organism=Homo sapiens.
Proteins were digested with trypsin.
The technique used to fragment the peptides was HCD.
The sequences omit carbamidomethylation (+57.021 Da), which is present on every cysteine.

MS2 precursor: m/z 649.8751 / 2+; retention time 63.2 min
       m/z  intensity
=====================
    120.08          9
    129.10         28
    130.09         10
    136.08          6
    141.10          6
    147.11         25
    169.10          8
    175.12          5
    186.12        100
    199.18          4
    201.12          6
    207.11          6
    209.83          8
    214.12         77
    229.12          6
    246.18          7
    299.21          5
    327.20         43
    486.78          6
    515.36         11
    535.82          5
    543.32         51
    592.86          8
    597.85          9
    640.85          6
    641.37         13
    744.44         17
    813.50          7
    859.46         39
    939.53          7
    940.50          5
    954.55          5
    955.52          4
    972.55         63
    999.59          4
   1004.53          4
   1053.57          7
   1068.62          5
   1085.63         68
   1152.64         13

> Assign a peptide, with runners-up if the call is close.
NVLLDNDRLVK
Chance of being right: 0.99
Competing matches: none in contention

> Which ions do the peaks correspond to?
186.12,a2
214.12,b2
1085.63,y9
972.55,y8
543.32,y9(2+)
327.20,b3
859.46,y7
129.10,y1-H2O
147.11,y1
744.44,y6
1152.64,b10
641.37,prec-NH3(2+)
515.36,y4
130.09,y1-NH3
592.86,y10(2+)
1053.57,b9
246.18,y2
486.78,y8(2+)
229.12,internal LD
201.12,internal LD-CO
299.21,a3
955.52,y8-NH3

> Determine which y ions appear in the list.
y1, y2, y4, y6, y7, y8, y9 and y10.

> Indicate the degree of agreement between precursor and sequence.
The calculated m/z comes out at 649.8750, for an error of +0.2 ppm.